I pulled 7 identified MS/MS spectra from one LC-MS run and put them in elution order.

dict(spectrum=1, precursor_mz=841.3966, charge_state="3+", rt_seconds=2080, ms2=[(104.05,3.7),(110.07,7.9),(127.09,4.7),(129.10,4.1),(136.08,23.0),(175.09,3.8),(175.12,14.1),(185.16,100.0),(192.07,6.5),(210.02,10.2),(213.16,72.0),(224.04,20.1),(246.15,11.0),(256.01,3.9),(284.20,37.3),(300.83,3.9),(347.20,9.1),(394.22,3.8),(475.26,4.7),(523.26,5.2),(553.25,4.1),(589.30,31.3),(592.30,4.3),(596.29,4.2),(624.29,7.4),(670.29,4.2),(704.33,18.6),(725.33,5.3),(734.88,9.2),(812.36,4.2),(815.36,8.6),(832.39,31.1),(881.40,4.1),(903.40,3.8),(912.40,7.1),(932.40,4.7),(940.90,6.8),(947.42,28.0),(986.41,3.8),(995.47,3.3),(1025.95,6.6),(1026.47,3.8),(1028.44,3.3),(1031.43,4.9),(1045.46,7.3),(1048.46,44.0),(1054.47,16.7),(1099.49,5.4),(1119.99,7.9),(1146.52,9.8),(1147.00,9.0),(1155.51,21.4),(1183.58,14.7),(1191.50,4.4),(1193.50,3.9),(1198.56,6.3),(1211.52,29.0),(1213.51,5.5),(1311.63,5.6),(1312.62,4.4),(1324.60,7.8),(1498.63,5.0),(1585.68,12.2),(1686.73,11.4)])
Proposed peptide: LVAMGGIGHTSC[+71.0371]LYTDQDNQTAR
Chance of being right: 90%
Observed mass: 2521.168 Da
Peak assignments: Imm-M at 104.05, Imm-H at 110.07, Imm-Y at 136.08, y1 at 175.12, a2 at 185.16, b2 at 213.16, y2 at 246.15, b3 at 284.20, y3 at 347.20, y4 at 475.26, y5 at 589.30, y6 at 704.33, y7-NH3 at 815.36, y7 at 832.39, y15-H2O 2+ at 903.40, y15 2+ at 912.40, y16-NH3 2+ at 932.40, y16 2+ at 940.90, y8 at 947.42, y18 2+ at 1025.95, y9-NH3 at 1031.43, y19-H2O 2+ at 1045.46, y9 at 1048.46, y19 2+ at 1054.47, y20 2+ at 1119.99, y21-H2O 2+ at 1146.52, y21-NH3 2+ at 1147.00, y21 2+ at 1155.51, y10-H2O at 1193.50, b12 at 1198.56, y10 at 1211.52, b13 at 1311.63, y11 at 1324.60, y12 at 1498.63, y13 at 1585.68, y14 at 1686.73

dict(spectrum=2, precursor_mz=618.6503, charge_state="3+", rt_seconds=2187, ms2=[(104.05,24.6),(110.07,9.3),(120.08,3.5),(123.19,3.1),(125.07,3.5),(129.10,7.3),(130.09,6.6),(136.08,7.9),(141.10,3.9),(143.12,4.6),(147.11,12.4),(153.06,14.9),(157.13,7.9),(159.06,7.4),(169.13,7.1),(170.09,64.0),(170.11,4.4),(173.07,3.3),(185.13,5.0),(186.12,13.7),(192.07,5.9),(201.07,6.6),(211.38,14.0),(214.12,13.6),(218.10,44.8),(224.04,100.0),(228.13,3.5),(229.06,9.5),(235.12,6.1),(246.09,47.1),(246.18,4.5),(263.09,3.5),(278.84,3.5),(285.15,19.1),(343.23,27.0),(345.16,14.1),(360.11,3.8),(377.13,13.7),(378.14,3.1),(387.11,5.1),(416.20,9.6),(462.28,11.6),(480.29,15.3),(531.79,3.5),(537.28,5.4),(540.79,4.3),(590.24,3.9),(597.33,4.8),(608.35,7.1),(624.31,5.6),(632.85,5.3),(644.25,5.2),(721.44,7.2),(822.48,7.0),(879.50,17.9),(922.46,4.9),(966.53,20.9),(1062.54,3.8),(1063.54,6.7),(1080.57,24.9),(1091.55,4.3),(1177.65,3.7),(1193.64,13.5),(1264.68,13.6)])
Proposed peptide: NMMNVALNSGTLQHPVK
Chance of being right: 99%
PTMs: none
Bond coverage: 14 of 16
Observed mass: 1852.929 Da
Peak assignments: Imm-M at 104.05, Imm-H at 110.07, y1-H2O at 129.10, y1-NH3 at 130.09, y1 at 147.11, internal-AL-CO at 157.13, internal-AL at 185.13, internal-NV-CO at 186.12, internal-NV at 214.12, a2 at 218.10, internal-LN at 228.13, b2-NH3 at 229.06, internal-HP at 235.12, b2 at 246.09, y2 at 246.18, internal-MM at 263.09, internal-NVA at 285.15, y3 at 343.23, internal-MNV at 345.16, b3-NH3 at 360.11, b3 at 377.13, internal-MNVA at 416.20, y4-H2O at 462.28, y4 at 480.29, y10-H2O 2+ at 531.79, y10 2+ at 540.79, b5 at 590.24, y11 2+ at 597.33, y5 at 608.35, y12 2+ at 632.85, b6-NH3 at 644.25, y6 at 721.44, y7 at 822.48, y8 at 879.50, y9 at 966.53, y10-NH3 at 1063.54, y10 at 1080.57, y11 at 1193.64, y12 at 1264.68

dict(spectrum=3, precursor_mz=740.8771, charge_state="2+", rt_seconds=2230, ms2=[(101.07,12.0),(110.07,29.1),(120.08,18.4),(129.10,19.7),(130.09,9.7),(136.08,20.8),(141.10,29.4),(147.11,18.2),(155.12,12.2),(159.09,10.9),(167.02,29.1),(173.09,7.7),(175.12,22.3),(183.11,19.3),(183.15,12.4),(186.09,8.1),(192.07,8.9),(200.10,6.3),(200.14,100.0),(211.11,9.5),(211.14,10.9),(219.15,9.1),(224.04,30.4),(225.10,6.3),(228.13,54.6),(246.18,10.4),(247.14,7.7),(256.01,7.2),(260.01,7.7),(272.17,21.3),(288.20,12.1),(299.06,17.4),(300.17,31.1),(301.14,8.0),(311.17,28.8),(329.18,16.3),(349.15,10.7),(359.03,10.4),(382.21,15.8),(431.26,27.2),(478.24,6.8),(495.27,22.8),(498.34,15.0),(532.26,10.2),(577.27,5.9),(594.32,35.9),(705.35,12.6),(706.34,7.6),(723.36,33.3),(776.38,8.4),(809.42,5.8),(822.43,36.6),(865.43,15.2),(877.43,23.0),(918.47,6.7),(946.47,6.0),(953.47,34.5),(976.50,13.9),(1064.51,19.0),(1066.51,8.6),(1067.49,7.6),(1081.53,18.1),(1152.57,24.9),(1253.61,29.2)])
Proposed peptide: NLTAQMVEYGQVK
Chance of being right: 99%
PTMs: none
Bond coverage: 10 of 12
Observed mass: 1479.740 Da
Peak assignments: Imm-Q at 101.07, y1-H2O at 129.10, y1-NH3 at 130.09, Imm-Y at 136.08, y1 at 147.11, internal-TA at 173.09, internal-GQ at 186.09, internal-AQ at 200.10, a2 at 200.14, b2-NH3 at 211.11, b2 at 228.13, y2 at 246.18, b3-H2O at 311.17, b3 at 329.18, internal-YGQ at 349.15, b4-H2O at 382.21, y4 at 431.26, y9-H2O 2+ at 532.26, y5 at 594.32, y6-H2O at 705.35, y6-NH3 at 706.34, y6 at 723.36, y7 at 822.43, y8 at 953.47, y9-NH3 at 1064.51, y9 at 1081.53, y10 at 1152.57, y11 at 1253.61

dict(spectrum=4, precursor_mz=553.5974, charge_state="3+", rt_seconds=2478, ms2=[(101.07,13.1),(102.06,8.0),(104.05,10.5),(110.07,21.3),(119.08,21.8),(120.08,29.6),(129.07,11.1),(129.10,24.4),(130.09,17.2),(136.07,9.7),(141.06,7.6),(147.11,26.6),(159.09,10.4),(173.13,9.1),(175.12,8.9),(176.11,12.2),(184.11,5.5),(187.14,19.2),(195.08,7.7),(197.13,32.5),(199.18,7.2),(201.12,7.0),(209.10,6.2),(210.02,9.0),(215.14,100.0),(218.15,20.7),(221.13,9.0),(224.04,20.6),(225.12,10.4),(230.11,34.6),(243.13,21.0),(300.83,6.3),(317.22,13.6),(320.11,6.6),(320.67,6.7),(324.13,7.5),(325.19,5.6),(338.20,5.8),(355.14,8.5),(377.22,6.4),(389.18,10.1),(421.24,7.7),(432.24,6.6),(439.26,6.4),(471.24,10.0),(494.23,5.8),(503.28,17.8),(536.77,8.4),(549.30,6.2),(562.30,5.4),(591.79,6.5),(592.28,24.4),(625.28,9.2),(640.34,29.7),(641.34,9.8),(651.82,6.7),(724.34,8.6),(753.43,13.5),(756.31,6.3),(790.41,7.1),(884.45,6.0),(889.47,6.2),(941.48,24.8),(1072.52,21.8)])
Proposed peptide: FTGWYDVDLSDKGR
Chance of being right: 90%
PTMs: none
Bond coverage: 4 of 13
Observed mass: 1657.770 Da
Peak assignments: Imm-F at 120.08, Imm-Y at 136.07, Imm-W at 159.09, y1 at 175.12, a2 at 221.13, y9-NH3 2+ at 494.23, y5 at 562.30, y7 at 790.41, y8 at 889.47

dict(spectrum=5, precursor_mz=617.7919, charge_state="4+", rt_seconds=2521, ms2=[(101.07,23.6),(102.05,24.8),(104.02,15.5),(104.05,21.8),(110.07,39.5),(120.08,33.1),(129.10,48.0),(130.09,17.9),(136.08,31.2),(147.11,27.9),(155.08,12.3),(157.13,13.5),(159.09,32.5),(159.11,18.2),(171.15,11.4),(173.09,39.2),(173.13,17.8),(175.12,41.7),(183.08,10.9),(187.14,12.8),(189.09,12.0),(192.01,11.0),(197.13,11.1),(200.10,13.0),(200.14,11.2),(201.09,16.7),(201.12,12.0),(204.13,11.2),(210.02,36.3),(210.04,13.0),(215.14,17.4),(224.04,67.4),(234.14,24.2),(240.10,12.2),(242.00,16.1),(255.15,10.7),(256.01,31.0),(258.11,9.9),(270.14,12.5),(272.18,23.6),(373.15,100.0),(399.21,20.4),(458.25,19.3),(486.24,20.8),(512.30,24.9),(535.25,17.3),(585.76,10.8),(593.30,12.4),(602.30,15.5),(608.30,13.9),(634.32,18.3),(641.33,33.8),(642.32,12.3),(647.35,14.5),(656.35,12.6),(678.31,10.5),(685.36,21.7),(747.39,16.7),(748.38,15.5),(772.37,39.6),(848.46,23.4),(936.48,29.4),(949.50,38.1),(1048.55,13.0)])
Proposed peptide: AEQELC[+71.0371]NWHGLGTSVMEISHR
Chance of being right: 90%
Observed mass: 2467.138 Da
Peak assignments: Imm-Q at 101.07, Imm-E at 102.05, Imm-M at 104.05, Imm-H at 110.07, Imm-W at 159.09, a2 at 173.09, y1 at 175.12, b2-H2O at 183.08, b2 at 201.09, y3 at 399.21, y4 at 512.30, y5 at 641.33, y6 at 772.37

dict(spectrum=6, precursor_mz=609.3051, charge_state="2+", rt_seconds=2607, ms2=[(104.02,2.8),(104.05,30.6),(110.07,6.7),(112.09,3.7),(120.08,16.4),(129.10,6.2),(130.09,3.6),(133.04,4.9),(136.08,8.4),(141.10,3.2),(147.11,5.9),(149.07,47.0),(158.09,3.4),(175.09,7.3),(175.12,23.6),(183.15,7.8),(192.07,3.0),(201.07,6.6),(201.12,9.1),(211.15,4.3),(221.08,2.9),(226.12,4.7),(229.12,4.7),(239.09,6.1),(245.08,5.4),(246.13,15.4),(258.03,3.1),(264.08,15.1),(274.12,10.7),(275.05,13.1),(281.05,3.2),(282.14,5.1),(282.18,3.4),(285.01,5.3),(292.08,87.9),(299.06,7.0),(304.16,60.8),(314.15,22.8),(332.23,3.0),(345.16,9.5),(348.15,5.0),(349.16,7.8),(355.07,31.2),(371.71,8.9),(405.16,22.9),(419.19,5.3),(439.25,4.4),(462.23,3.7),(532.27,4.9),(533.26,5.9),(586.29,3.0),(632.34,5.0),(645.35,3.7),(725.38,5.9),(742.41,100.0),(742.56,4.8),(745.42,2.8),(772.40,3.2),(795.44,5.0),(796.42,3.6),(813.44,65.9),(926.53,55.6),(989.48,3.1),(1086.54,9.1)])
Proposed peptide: DIDELVASAER
Chance of being right: 90%
PTMs: none
Bond coverage: 7 of 10
Observed mass: 1216.596 Da
Peak assignments: Imm-R-NH3 at 112.09, y1-NH3 at 158.09, y1 at 175.12, a2 at 201.12, b2 at 229.12, y2 at 304.16, y4 at 462.23, y5 at 533.26, y6 at 632.34, y7 at 745.42, y9 at 989.48

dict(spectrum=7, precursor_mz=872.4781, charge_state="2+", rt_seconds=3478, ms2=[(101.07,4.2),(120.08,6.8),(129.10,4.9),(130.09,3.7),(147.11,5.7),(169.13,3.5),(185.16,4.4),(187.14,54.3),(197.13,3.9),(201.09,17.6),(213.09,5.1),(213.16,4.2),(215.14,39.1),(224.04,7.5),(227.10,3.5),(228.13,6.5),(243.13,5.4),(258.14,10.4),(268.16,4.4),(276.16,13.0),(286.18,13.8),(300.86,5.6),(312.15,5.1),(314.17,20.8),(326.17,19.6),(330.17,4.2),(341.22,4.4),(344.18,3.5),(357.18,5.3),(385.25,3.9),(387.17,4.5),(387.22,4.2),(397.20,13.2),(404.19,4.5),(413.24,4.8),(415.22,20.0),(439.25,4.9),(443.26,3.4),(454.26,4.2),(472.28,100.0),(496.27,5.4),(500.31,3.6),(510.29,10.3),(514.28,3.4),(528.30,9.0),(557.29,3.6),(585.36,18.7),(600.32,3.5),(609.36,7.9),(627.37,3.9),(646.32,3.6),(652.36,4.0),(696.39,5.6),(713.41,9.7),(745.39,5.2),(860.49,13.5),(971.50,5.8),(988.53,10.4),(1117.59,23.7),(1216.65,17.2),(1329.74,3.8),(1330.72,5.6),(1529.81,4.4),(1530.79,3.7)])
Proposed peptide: TIAELVEQFQLPVEK
Chance of being right: 99%
PTMs: none
Bond coverage: 12 of 14
Observed mass: 1742.942 Da
Peak assignments: Imm-Q at 101.07, Imm-F at 120.08, y1-H2O at 129.10, y1-NH3 at 130.09, y1 at 147.11, internal-LV-CO at 185.16, a2 at 187.14, b2-H2O at 197.13, internal-AE at 201.09, internal-LV at 213.16, b2 at 215.14, internal-EL at 243.13, y2-H2O at 258.14, b3-H2O at 268.16, y2 at 276.16, b3 at 286.18, internal-IAE at 314.17, internal-PVE at 326.17, internal-VEQ at 357.18, a4 at 387.22, b4-H2O at 397.20, internal-QFQ at 404.19, internal-AELV at 413.24, b4 at 415.22, internal-LPVE at 439.25, y4-H2O at 454.26, y4 at 472.28, a5 at 500.31, b5-H2O at 510.29, b5 at 528.30, y5 at 585.36, y10-NH3 2+ at 600.32, b6-H2O at 609.36, b6 at 627.37, y6-NH3 at 696.39, y6 at 713.41, y7 at 860.49, y8 at 988.53, y9 at 1117.59, y10 at 1216.65, y11 at 1329.74, y13 at 1529.81

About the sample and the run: Proteins were digested with trypsin. Instrument = Q Exactive HF.